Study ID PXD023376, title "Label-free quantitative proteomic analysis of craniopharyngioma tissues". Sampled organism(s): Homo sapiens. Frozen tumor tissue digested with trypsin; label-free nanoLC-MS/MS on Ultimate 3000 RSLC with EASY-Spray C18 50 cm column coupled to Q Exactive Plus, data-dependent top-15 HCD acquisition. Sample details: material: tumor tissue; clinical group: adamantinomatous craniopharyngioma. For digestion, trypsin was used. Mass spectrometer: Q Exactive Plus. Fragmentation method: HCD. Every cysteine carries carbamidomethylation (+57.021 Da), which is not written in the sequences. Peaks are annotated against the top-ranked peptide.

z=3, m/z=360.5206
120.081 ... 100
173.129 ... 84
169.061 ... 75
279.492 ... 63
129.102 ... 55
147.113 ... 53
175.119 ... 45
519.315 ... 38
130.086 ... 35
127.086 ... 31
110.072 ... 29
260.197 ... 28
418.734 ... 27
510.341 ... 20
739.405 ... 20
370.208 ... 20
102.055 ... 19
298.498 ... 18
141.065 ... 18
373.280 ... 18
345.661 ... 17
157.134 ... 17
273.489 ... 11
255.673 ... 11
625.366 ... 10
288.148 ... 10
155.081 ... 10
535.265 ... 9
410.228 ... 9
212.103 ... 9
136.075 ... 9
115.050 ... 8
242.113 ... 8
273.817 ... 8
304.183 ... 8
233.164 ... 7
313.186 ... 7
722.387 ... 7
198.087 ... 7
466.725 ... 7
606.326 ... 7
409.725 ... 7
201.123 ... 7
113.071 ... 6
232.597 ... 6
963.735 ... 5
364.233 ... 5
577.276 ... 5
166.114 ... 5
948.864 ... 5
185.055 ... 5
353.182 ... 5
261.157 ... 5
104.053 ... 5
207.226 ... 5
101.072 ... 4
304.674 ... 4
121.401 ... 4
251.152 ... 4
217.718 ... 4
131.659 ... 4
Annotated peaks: 102.06 [a1] | 110.07 [imm. H] | 129.10 [y1-H2O] | 130.09 [y1-NH3] | 147.11 [y1] | 169.06 [b2-H2O] | 212.10 [internal GGP] | 255.67 [y4++] | 260.20 [y2] | 279.49 [y7+++] | 298.50 [y8+++] | 304.67 [y5-NH3++] | 313.19 [y5++] | 364.23 [internal HLL] | 370.21 [y6++] | 373.28 [y3] | 418.73 [y7++] | 510.34 [y4] | 577.28 [internal PNN[Deamidated]HL] | 625.37 [y5] | 722.39 [y6-NH3] | 739.41 [y6]
Ranked matches:
  EGGPNN[Deamidated]HLLK (confidence 98%)
Mods: deamidation on N6
Elemental formula: C46H74N14O16
Calculated monoisotopic mass: 1078.5407 Da
Error: -0.7 ppm
Explained intensity: 49%
Protein match: Carboxypeptidase E (CPE, P16870)
Residues: 204-213
Organism: Homo sapiens